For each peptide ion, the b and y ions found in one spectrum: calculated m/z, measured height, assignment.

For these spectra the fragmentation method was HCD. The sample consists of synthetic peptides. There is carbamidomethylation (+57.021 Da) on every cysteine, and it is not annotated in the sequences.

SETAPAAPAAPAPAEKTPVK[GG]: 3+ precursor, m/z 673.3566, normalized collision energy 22
217.082 [1200] = b2, 318.130 [1000] = b3,
389.167 [1100] = b4, 492.280 [1100] = y8^2,
576.325 [1100] = y10^2, 628.294 [400] = b7,
647.362 [200] = y12^2, 695.888 [2000] = y13^2,
731.407 [500] = y14^2, 766.925 [200] = y15^2,
815.462 [10000] = y6, 850.970 [1200] = y17^2,
867.421 [200] = b10, 901.494 [1400] = y18^2,
983.552 [700] = y8, 1035.510 [100] = b12,
1151.642 [700] = y10, 1390.769 [100] = y13

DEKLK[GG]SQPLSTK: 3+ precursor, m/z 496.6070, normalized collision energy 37
147.113 [3401] = y1, 245.077 [1600] = b2,
248.160 [2200] = y2, 273.168 [1899] = y5^2,
335.193 [6299] = y3, 364.701 [400] = b5^2,
373.172 [900] = b3, 448.277 [2300] = y4,
486.256 [2600] = b4, 545.329 [10000] = y5,
622.372 [500] = y10^2, 728.394 [1100] = b5,
760.420 [1000] = y7, 815.426 [400] = b6,
943.484 [200] = b7

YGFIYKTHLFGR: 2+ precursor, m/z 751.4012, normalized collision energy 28
175.119 [700] = y1, 221.092 [1300] = b2,
232.140 [1300] = y2, 368.160 [7700] = b3,
379.209 [1801] = y3, 429.751 [400] = y7^2,
481.245 [1801] = b4, 492.293 [1600] = y4,
511.283 [2000] = y8^2, 562.300 [300] = b9^2,
567.825 [3501] = y9^2, 629.352 [3601] = y5,
641.359 [3401] = y10^2, 644.308 [800] = b5,
669.870 [3301] = y11^2, 730.399 [8198] = y6,
858.494 [6299] = y7, 873.451 [1100] = b7,
1010.509 [300] = b8, 1021.558 [10000] = y8,
1123.594 [900] = b9, 1134.642 [2000] = y9,
1270.662 [500] = b10, 1281.710 [200] = y10,
1327.683 [200] = b11, 1338.732 [200] = y11

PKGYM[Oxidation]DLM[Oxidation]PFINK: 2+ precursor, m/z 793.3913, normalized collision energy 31
147.113 [2441] = y1, 226.155 [6396] = b2,
261.156 [10000] = y2, 283.176 [1279] = b3,
374.240 [3140] = y3, 446.240 [930] = b4,
484.714 [1163] = b8^2, 521.308 [581] = y4,
533.241 [581] = b9^2, 593.275 [2094] = b5,
606.775 [930] = b10^2, 618.361 [8257] = y5,
663.317 [233] = b11^2, 708.302 [1279] = b6,
720.339 [233] = b12^2, 744.865 [1628] = y12^2,
765.396 [1047] = y6, 821.386 [1279] = b7,
878.480 [1047] = y7, 968.422 [2908] = b8,
993.507 [698] = y8, 1140.543 [581] = y9,
1212.543 [814] = b10, 1303.606 [233] = y10,
1325.627 [698] = b11, 1360.628 [1628] = y11

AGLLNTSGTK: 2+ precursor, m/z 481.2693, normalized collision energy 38
129.066 [1300] = b2, 147.113 [1500] = y1,
242.150 [4500] = b3, 248.160 [1700] = y2,
305.182 [3401] = y3, 360.698 [100] = y7^2,
392.214 [5000] = y4, 493.262 [4500] = y5,
607.305 [10000] = y6, 720.389 [7798] = y7,
833.473 [500] = y8, 890.494 [1000] = y9

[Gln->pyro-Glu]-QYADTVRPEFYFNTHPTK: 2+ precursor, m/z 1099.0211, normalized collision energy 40
147.113 [4500] = y1, 248.160 [7900] = y2,
275.103 [500] = b2, 345.213 [10000] = y3,
346.140 [1300] = b3, 461.167 [1200] = b4,
482.272 [600] = y4, 562.214 [3701] = b5,
583.320 [600] = y5, 661.283 [400] = b6,
697.363 [200] = y6, 817.384 [3201] = b7,
914.437 [100] = b8, 1043.479 [3501] = b9,
1154.563 [500] = y9, 1190.548 [3201] = b10,
1353.611 [2700] = b11, 1380.658 [200] = y11,
1500.679 [1000] = b12, 1614.722 [1500] = b13,
1715.770 [800] = b14, 1852.829 [500] = b15

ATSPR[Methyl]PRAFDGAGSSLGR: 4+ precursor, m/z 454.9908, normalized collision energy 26
173.092 [300] = b2, 173.116 [200] = y3^2,
175.119 [400] = y1, 216.632 [300] = y4^2,
232.140 [4199] = y2, 260.148 [400] = y5^2,
345.224 [3501] = y3, 390.872 [300] = b11^3,
432.257 [3701] = y4, 519.289 [1200] = y5,
548.957 [600] = y16^3, 557.294 [2100] = b10^2,
576.310 [1600] = y6, 582.640 [400] = y17^3,
585.804 [10000] = b11^2, 621.323 [5698] = b12^2,
649.834 [6499] = b13^2, 693.350 [1700] = b14^2,
736.866 [1500] = b15^2

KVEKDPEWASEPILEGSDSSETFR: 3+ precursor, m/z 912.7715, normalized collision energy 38
175.119 [5958] = y1, 228.171 [745] = b2,
322.187 [1490] = y2, 357.213 [1383] = b3,
423.235 [3086] = y3, 485.308 [1383] = b4,
506.759 [426] = b8^2, 542.277 [638] = b9^2,
552.278 [638] = y4, 600.335 [2021] = b5,
639.310 [1490] = y5, 650.314 [426] = b11^2,
697.388 [532] = b6, 698.841 [851] = b12^2,
726.342 [9148] = y6, 811.925 [2127] = b14^2,
826.430 [1490] = b7, 841.369 [1916] = y7,
928.401 [2021] = y8, 985.422 [10000] = y9,
1012.510 [851] = b8, 1083.547 [1277] = b9,
1114.465 [5849] = y10, 1227.549 [4894] = y11,
1299.622 [1064] = b11, 1340.633 [851] = y12,
1437.686 [1383] = y13

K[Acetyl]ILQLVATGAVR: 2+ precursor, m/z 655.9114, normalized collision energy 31
175.119 [500] = y1, 274.187 [200] = y2,
284.197 [5200] = b2, 345.224 [100] = y3,
397.281 [1899] = b3, 402.246 [700] = y4,
503.294 [1000] = y5, 525.340 [1200] = b4,
574.331 [3701] = y6, 638.424 [800] = b5,
673.399 [5298] = y7, 737.492 [200] = b6,
786.483 [5000] = y8, 914.542 [5298] = y9,
1027.626 [10000] = y10, 1140.710 [800] = y11

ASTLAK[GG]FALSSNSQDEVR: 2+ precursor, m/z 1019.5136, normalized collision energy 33
175.119 [1300] = y1, 260.124 [500] = b3,
274.187 [1100] = y2, 373.208 [1000] = b4,
403.230 [1600] = y3, 444.245 [800] = b5,
518.257 [500] = y4, 646.315 [300] = y5,
686.383 [1400] = b6, 733.348 [900] = y6,
797.895 [500] = y13^2, 833.452 [600] = b7,
847.390 [1100] = y7, 904.489 [700] = b8,
934.422 [2900] = y8, 1021.454 [7798] = y9,
1134.539 [5400] = y10, 1205.576 [8198] = y11,
1352.644 [10000] = y12, 1594.782 [2000] = y13,
1665.819 [1300] = y14

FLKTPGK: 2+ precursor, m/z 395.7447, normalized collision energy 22
147.113 [800] = y1, 204.134 [300] = y2,
261.160 [2800] = b2, 265.668 [600] = y5^2,
301.187 [2000] = y3, 322.211 [900] = y6^2,
389.255 [300] = b3, 402.235 [2100] = y4,
490.302 [700] = b4, 530.330 [10000] = y5,
643.414 [2300] = y6

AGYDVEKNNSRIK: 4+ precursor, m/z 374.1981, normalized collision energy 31
129.066 [800] = b2, 147.113 [1300] = y1,
260.197 [300] = y2, 309.190 [200] = y5^2,
366.212 [500] = y6^2, 401.554 [300] = y10^3,
416.298 [200] = y3, 430.259 [2600] = y7^2,
455.909 [500] = y11^3, 494.780 [2900] = y8^2,
503.330 [800] = y4, 544.315 [3899] = y9^2,
601.828 [10000] = y10^2, 617.373 [1200] = y5,
731.416 [3201] = y6, 859.511 [1400] = y7,
988.553 [800] = y8